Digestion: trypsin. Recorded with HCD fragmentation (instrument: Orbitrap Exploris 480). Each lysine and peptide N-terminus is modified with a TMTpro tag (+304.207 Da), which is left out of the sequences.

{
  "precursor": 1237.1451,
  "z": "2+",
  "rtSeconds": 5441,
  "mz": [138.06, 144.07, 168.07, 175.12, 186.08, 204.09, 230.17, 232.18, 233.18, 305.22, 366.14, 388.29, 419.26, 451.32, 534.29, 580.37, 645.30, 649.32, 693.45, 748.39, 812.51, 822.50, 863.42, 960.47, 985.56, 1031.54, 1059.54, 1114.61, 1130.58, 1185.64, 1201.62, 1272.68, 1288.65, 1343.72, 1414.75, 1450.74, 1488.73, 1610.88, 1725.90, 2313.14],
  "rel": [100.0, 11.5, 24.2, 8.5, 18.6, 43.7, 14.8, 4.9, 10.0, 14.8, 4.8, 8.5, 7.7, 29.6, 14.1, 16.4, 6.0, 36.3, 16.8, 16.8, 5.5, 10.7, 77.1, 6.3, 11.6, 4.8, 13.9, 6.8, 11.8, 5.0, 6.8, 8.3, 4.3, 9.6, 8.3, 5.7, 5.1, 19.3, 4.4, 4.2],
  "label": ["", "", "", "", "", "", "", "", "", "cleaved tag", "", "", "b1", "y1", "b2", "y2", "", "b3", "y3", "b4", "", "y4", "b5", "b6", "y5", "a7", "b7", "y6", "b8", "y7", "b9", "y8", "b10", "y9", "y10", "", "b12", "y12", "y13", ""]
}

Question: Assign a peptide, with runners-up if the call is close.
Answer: NDDVDPVAASAEYELEK, probability 0.99

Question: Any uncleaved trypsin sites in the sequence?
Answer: No.